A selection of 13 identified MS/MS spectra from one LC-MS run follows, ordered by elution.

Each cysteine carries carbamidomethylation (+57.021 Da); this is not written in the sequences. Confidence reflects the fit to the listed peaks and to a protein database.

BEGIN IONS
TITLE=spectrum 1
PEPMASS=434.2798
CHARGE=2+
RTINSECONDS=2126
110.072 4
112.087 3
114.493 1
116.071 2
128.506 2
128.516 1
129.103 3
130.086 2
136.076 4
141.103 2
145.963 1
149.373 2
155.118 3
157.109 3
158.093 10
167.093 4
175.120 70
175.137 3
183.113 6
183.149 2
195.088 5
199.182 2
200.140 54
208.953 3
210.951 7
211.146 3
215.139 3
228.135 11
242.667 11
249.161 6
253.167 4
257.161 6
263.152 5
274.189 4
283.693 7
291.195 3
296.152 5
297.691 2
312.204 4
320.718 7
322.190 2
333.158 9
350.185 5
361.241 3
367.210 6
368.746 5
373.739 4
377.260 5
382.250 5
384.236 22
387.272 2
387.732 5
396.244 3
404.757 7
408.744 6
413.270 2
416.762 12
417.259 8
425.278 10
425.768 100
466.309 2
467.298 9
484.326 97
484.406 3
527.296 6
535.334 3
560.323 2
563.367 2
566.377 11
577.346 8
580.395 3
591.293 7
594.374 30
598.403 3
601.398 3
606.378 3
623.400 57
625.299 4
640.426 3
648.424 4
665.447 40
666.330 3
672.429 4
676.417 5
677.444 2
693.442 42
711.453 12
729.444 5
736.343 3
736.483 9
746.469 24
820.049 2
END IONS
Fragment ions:
* 175.120 = y1
* 274.189 = y2
* 387.272 = y3
* 484.326 = y4
* 242.667 = y4 2+
* 640.426 = y5
* 320.718 = y5 2+
* 377.260 = y6 2+
* 228.135 = b2
* 384.236 = b3
* 594.374 = b5
* 297.691 = b5 2+
* 693.442 = b6
* 157.109 = y1-H2O
* 158.093 = y1-NH3
* 257.161 = y2-NH3
* 467.298 = y4-NH3
* 623.400 = y5-NH3
* 312.204 = y5-NH3 2+
* 736.483 = y6-NH3
* 368.746 = y6-NH3 2+
* 367.210 = b3-NH3
* 577.346 = b5-NH3
* 676.417 = b6-NH3
* 200.140 = a2
* 566.377 = a5
* 665.447 = a6
* 425.278 = parent-H2O 2+
* 425.768 = parent-NH3 2+
* 183.149 = int(PL-CO)
* 211.146 = int(PL)
* 112.087 = immonium R-NH3
Top hit: NIRPLVR [99%]
Matched intensity: 71%
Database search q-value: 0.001
Precursor neutral mass: 866.545 Da
Residues the ladder does not order: none

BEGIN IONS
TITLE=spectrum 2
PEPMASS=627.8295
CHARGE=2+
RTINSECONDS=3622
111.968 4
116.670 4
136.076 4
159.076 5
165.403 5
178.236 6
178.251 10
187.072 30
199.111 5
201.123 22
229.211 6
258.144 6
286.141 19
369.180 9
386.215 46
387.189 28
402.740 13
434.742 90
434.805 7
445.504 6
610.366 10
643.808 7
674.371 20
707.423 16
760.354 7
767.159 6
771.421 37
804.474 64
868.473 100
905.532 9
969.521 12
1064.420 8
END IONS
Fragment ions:
* 674.371 = y6
* 771.421 = y7
* 386.215 = y7 2+
* 868.473 = y8
* 434.742 = y8 2+
* 969.521 = y9
* 187.072 = b2
* 286.141 = b3
* 387.189 = b4
* 610.366 = y6-CH4SO
* 707.423 = y7-CH4SO
* 804.474 = y8-CH4SO
* 402.740 = y8-CH4SO 2+
* 369.180 = b4-H2O
* 159.076 = a2
* 258.144 = a3
* 201.123 = int(VT)
Top hit: GEVTPPPAM[+15.9949]LAR [90%]
Matched intensity: 85%
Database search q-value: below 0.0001
Precursor neutral mass: 1253.644 Da
Residues the ladder does not order: G1-E2, P7-R12

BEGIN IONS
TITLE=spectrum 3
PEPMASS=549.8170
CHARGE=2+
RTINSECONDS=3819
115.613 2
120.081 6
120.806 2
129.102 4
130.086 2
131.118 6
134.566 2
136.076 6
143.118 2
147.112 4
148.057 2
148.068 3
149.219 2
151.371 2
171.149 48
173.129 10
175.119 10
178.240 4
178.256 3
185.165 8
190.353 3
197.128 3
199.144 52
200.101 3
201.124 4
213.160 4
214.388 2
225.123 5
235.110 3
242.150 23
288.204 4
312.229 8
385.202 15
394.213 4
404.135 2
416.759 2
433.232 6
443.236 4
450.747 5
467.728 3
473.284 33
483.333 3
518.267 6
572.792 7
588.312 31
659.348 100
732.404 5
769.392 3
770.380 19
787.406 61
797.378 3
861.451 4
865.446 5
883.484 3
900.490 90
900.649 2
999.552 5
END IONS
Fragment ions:
* 175.119 = y1
* 288.204 = y2
* 473.284 = y4
* 588.312 = y5
* 659.348 = y6
* 787.406 = y7
* 394.213 = y7 2+
* 900.490 = y8
* 450.747 = y8 2+
* 999.552 = y9
* 199.144 = b2
* 312.229 = b3
* 769.392 = y7-H2O
* 770.380 = y7-NH3
* 385.202 = y7-H2O 2+
* 171.149 = a2
* 185.165 = int(VL-CO)
* 213.160 = int(VL)
* 242.150 = int(LQ)
Top hit: VVLQADGQIR [99%]
Matched intensity: 79%
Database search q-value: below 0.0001
Precursor neutral mass: 1097.619 Da
Residues the ladder does not order: G7-Q8

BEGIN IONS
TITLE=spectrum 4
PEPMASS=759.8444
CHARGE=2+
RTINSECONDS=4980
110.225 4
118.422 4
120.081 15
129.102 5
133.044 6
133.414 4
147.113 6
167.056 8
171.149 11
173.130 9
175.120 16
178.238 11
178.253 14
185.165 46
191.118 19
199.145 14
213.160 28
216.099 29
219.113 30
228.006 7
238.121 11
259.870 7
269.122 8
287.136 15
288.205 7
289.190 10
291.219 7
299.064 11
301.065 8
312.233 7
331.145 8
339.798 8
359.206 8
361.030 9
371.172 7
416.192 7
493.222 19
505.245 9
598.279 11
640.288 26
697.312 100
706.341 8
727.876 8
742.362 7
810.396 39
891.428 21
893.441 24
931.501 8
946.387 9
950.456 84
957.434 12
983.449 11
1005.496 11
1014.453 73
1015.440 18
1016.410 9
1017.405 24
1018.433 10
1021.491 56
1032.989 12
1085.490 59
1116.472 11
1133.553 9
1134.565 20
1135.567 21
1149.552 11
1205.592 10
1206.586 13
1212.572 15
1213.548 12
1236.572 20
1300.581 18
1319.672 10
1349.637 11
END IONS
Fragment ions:
* 175.120 = y1
* 493.222 = y4
* 640.288 = y5
* 697.312 = y6
* 810.396 = y7
* 957.434 = y8
* 1014.453 = y9
* 1085.490 = y10
* 1213.548 = y11
* 1300.581 = y12
* 219.113 = b2
* 505.245 = b5
* 950.456 = y9-CH4SO
* 1021.491 = y10-CH4SO
* 1149.552 = y11-CH4SO
* 598.279 = y11-H2O 2+
* 416.192 = b4-H2O
* 191.118 = a2
* 287.136 = int(ASQ)
* 120.081 = immonium F
* 133.044 = immonium C(cam)
Top hit: FASQAGM[+15.9949]IGFGTCR [99%]
Matched intensity: 50%
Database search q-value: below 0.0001
Precursor neutral mass: 1517.674 Da
Residues the ladder does not order: F1-A2, G11-C13

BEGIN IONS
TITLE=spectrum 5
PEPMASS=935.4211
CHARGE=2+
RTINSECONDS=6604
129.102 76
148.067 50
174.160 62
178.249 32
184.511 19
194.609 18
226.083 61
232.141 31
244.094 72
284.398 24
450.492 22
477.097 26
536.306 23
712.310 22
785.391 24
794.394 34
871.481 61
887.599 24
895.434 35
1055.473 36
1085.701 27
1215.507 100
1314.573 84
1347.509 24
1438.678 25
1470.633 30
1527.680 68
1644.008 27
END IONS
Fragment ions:
* 536.306 = y4
* 794.394 = y6
* 895.434 = y7
* 1055.473 = y8
* 1215.507 = y9
* 1314.573 = y10
* 1527.680 = y13
* 244.094 = b2
* 129.102 = y1-H2O
* 226.083 = b2-H2O
Top hit: ENVGGVVCCTEEFELK [99%]
Matched intensity: 52%
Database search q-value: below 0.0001
Precursor neutral mass: 1868.828 Da
Residues the ladder does not order: E1-N2, G4-V6, F13-K16

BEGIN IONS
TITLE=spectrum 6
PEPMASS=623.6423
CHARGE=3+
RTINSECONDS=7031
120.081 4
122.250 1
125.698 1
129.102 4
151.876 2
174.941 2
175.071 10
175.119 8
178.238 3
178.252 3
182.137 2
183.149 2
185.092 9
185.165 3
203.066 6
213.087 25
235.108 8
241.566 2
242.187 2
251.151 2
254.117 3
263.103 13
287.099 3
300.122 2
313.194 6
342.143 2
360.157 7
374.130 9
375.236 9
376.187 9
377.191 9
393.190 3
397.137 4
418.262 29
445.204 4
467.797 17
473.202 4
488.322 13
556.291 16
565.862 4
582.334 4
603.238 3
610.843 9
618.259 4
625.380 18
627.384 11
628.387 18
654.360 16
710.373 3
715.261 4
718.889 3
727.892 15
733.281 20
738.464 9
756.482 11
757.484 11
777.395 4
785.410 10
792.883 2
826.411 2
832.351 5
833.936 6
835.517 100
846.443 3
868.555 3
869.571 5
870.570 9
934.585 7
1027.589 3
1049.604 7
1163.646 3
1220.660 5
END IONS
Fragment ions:
* 175.119 = y1
* 375.236 = y3
* 488.322 = y4
* 625.380 = y5
* 313.194 = y5 2+
* 738.464 = y6
* 835.517 = y7
* 418.262 = y7 2+
* 934.585 = y8
* 467.797 = y8 2+
* 1049.604 = y9
* 1163.646 = y10
* 582.334 = y10 2+
* 610.843 = y11 2+
* 654.360 = y12 2+
* 727.892 = y13 2+
* 785.410 = y14 2+
* 833.936 = y15 2+
* 556.291 = y15 3+
* 203.066 = b2
* 300.122 = b3
* 718.889 = y13-H2O 2+
* 397.137 = b4-H2O
* 175.071 = a2
* 185.092 = int(SP)
* 213.087 = int(PD)
* 235.108 = int(FS)
* 251.151 = int(LH)
* 263.103 = int(DF)
* 287.099 = int(GND)
* 360.157 = int(PDF)
* 374.130 = int(SGND)
* 120.081 = immonium F
Top hit: DSPDFSGNDVPLHLSIR [99%]
Matched intensity: 68%
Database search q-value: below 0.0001
Precursor neutral mass: 1867.905 Da
Residues the ladder does not order: D1-S2, S15-I16

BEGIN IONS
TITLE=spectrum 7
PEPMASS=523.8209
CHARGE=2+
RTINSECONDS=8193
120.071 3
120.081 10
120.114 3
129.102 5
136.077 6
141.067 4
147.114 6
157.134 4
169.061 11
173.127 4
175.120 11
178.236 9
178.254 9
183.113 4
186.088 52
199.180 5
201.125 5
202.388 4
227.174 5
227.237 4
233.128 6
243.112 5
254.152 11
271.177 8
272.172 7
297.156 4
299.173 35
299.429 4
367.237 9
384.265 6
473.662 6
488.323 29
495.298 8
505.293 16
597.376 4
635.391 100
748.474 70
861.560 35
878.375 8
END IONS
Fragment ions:
* 175.120 = y1
* 488.323 = y4
* 635.391 = y5
* 748.474 = y6
* 861.560 = y7
* 186.088 = b2
* 299.173 = b3
* 384.265 = y3-NH3
* 169.061 = b2-NH3
* 271.177 = a3
* 173.127 = int(SL-CO)
* 183.113 = int(SL-H2O)
* 199.180 = int(LL-CO)
* 201.125 = int(SL)
* 227.174 = int(LL)
* 120.081 = immonium F
Top hit: ANLLFSLIR [99%]
Matched intensity: 73%
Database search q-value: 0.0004
Precursor neutral mass: 1045.627 Da
Residues the ladder does not order: A1-N2, S6-I8

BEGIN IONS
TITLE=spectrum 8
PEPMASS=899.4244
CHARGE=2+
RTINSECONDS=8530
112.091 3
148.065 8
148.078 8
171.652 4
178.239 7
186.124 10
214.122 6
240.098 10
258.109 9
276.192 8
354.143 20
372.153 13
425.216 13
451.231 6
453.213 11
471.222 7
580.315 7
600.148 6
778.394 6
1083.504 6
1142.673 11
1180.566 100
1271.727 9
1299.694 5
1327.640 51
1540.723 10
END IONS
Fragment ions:
* 451.231 = y3
* 1083.504 = y8
* 1180.566 = y9
* 1327.640 = y10
* 1540.723 = y12
* 258.109 = b2
* 372.153 = b3
* 471.222 = b4
* 240.098 = b2-H2O
* 354.143 = b3-H2O
* 453.213 = b4-H2O
Top hit: EQNVFPLEQFDEFR [90%]
Matched intensity: 68%
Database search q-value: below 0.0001
Precursor neutral mass: 1796.834 Da
Residues the ladder does not order: E1-Q2, L7-D11, E12-R14

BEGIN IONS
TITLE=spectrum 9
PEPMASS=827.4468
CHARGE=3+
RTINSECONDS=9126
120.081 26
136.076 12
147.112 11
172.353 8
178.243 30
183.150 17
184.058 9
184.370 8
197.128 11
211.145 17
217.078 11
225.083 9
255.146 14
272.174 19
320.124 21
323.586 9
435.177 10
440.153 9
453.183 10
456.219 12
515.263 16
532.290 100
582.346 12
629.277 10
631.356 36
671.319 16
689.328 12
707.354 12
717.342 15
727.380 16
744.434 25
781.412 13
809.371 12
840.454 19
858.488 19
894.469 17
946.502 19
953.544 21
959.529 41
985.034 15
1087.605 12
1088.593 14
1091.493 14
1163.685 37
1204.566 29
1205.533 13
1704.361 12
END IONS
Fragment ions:
* 147.112 = y1
* 456.219 = y4
* 727.380 = y7
* 840.454 = y8
* 953.544 = y9
* 1163.685 = y11
* 582.346 = y11 2+
* 985.034 = y18 2+
* 211.145 = b2
* 894.469 = b9
* 1204.566 = b11
* 183.150 = a2
* 440.153 = int(EYM[+15.9949])
* 120.081 = immonium F
* 136.076 = immonium Y
Top hit: IPPGFPGVEYM[+15.9949]LPLLLTAVHDGK [90%]
Matched intensity: 32%
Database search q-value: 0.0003
Precursor neutral mass: 2479.319 Da
Residues the ladder does not order: I1-P2, P3-F5, P6-E9, Y10-M11, P13-L14, T17-V19, H20-G22

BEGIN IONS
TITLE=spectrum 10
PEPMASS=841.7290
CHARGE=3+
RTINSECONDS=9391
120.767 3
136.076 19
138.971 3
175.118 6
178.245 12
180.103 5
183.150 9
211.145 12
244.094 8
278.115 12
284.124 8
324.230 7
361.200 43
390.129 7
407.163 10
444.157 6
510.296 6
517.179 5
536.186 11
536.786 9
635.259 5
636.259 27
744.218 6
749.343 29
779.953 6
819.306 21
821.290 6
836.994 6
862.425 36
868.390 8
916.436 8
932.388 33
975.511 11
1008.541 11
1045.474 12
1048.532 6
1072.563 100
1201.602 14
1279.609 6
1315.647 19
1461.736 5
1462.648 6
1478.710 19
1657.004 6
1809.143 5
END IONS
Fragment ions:
* 175.118 = y1
* 361.200 = y2
* 636.259 = y4
* 749.343 = y5
* 862.425 = y6
* 975.511 = y7
* 1072.563 = y8
* 536.786 = y8 2+
* 1201.602 = y9
* 1315.647 = y10
* 1478.710 = y11
* 536.186 = b4
* 819.306 = b7
* 932.388 = b8
* 1045.474 = b9
* 868.390 = b8-CH4SO
* 183.150 = int(PL-CO)
* 211.145 = int(PL)
* 244.094 = int(NE)
* 278.115 = int(YN)
* 284.124 = int(PAD)
* 324.230 = int(PLL)
* 444.157 = int(DCPA)
* 510.296 = int(PADLI)
* 136.076 = immonium Y
Top hit: IM[+15.9949]DCPADLIYNEPLLICDWR [99%]
Matched intensity: 79%
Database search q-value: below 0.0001
Precursor neutral mass: 2522.165 Da
Residues the ladder does not order: I1-C4, P5-D7, C17-D18

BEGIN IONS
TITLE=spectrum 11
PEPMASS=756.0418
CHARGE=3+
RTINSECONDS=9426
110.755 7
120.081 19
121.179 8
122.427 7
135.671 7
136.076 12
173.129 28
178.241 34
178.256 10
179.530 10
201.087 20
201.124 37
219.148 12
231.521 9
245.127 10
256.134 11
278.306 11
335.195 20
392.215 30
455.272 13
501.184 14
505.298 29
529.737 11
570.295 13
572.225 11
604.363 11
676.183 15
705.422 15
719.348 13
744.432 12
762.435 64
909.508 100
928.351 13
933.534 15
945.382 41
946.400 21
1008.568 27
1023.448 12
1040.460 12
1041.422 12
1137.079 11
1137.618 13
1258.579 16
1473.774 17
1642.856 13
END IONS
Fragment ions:
* 335.195 = y3
* 392.215 = y4
* 505.298 = y5
* 604.363 = y6
* 705.422 = y7
* 762.435 = y8
* 909.508 = y9
* 1008.568 = y10
* 1137.618 = y11
* 201.124 = b2
* 945.382 = b9
* 744.432 = y8-H2O
* 928.351 = b9-NH3
* 1040.460 = b10-H2O
* 173.129 = a2
* 201.087 = int(AE)
* 120.081 = immonium F
Top hit: TVENAGEDELAEVFGTVIGSTK [99%]
Matched intensity: 58%
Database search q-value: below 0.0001
Precursor neutral mass: 2265.104 Da
Residues the ladder does not order: T1-V2, E3-E9, L10-A11, S20-K22

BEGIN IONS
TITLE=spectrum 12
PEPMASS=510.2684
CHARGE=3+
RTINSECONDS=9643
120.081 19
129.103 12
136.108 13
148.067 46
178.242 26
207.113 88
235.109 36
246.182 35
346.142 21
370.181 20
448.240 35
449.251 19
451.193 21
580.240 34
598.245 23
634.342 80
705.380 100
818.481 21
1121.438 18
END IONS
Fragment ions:
* 246.182 = y2
* 448.240 = y4
* 634.342 = y6
* 705.380 = y7
* 235.109 = b2
* 129.103 = y1-H2O
* 580.240 = b5-H2O
* 207.113 = a2
* 120.081 = immonium F
Top hit: SFFSEIIASVSDVK [90%]
Matched intensity: 66%
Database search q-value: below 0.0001
Precursor neutral mass: 1527.783 Da
Residues the ladder does not order: S1-F2, F3-I7, S9-V10, S11-D12, V13-K14

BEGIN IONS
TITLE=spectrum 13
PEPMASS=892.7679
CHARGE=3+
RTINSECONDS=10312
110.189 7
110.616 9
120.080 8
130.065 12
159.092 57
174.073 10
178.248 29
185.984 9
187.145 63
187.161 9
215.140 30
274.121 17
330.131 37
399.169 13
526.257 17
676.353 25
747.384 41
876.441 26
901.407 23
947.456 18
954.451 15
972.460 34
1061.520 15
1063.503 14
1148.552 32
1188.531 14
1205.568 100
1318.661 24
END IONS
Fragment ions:
* 676.353 = y6
* 747.384 = y7
* 876.441 = y8
* 947.456 = y9
* 1061.520 = y10
* 1148.552 = y11
* 1205.568 = y12
* 1318.661 = y13
* 215.140 = b2
* 901.407 = b8
* 972.460 = b9
* 1188.531 = y12-NH3
* 526.257 = b5-H2O
* 954.451 = b9-H2O
* 187.145 = a2
* 274.121 = int(SW)
* 330.131 = int(EEA)
* 159.092 = immonium W
Top hit: TIEEAVEEAISWLGSNAEASAEELK [90%]
Matched intensity: 83%
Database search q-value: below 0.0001
Precursor neutral mass: 2675.282 Da
Residues the ladder does not order: T1-I2, E3-E8, I10-W12, S20-K25

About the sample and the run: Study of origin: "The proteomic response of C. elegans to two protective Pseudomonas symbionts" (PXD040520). Organism: Caenorhabditis elegans. Conditions of this sample: material: whole body; genotype: wild type; treatment: Escherichia coli OP50 (control); time: 12 h post L4 (young adult); medium: peptone-free medium plates. The proteins had been digested by trypsin. Fragment spectra were generated by HCD and measured on Orbitrap Fusion Lumos.